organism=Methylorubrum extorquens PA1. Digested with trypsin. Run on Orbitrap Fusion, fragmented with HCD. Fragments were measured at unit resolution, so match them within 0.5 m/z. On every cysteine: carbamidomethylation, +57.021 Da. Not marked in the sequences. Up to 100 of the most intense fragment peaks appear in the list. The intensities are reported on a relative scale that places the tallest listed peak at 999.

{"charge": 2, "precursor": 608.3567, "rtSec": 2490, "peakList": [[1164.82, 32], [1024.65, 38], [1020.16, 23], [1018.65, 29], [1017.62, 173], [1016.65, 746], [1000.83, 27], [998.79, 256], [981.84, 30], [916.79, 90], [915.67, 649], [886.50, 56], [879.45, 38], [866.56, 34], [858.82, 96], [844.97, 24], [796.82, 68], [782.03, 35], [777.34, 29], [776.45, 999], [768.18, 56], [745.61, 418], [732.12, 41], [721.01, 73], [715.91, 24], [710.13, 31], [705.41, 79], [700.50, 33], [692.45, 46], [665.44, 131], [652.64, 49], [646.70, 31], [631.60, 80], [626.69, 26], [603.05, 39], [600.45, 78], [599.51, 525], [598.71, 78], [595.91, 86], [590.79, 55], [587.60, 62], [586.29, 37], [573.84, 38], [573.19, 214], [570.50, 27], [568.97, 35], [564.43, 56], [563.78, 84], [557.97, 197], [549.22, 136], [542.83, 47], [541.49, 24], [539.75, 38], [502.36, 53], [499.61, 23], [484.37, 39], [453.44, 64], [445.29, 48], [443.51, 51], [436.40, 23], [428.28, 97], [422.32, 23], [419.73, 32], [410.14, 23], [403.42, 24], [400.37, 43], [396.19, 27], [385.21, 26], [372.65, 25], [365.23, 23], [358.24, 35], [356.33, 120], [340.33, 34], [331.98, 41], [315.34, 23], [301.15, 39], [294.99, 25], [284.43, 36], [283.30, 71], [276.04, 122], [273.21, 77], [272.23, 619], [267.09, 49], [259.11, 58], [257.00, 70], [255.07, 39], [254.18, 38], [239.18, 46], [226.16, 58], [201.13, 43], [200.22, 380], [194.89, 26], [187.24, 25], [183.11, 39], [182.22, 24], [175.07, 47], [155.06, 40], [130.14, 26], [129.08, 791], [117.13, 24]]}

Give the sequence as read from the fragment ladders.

The precursor's neutral mass is 1214.699 Da, given m/z 608.3567 and charge 2+.

For the y series, read from the C-terminus and start from water plus a proton (19.018):
y2 276.04: +257.02 = a gap that may be A + W, or C(+57.02) + P, or E + K/Q, or R + T (this step gives no order)
y4 502.36: +226.32 = a gap that may be E + P, or L/I + L/I (this step gives no order)
y5 631.60: +129.24 = E
y6 745.61: +114.01 = N
y7 858.82: +113.21 = L/I
y8 915.67: +56.85 = G
y9 1016.65: +100.98 = T
Between the last y ion and the whole peptide (MH+): 199.06 = a gap that may be A + K/Q (this step gives no order)

We read the b series from the N-terminus, starting from a proton (1.007):
b2 200.22: +199.21 = a gap that may be A + K/Q (this step gives no order)
b4 358.24: +158.02 = a gap that may be A + S, or G + T (this step gives no order)

Partial sequence: (199.21 Da)TGLNE(226.32 Da)(257.02 Da). Each L may be isoleucine.

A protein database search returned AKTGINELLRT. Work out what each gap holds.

- AK: calculated 199.132, observed 199.21
- LL: calculated 226.168, observed 226.32
- RT: calculated 257.149, observed 257.02
Calculated mass 1214.698 Da; observed 1214.699 Da.

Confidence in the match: near certain
Identified fragments: y_2 276.04; y_4 502.36; y_5 631.60; y_6 745.61; y_7 858.82; y_8 915.67; y_9 1016.65; y_10++ 573.19; b_2 200.22; b_4 358.24; b_10++ 549.22; y_9-H2O 998.79; b_2-H2O 182.22; b_3-H2O 283.30; b_4-H2O 340.33; b_5-H2O 453.44; precursor-H2O++ 599.51; y_8 M+1 916.79; y_9 M+1 1017.62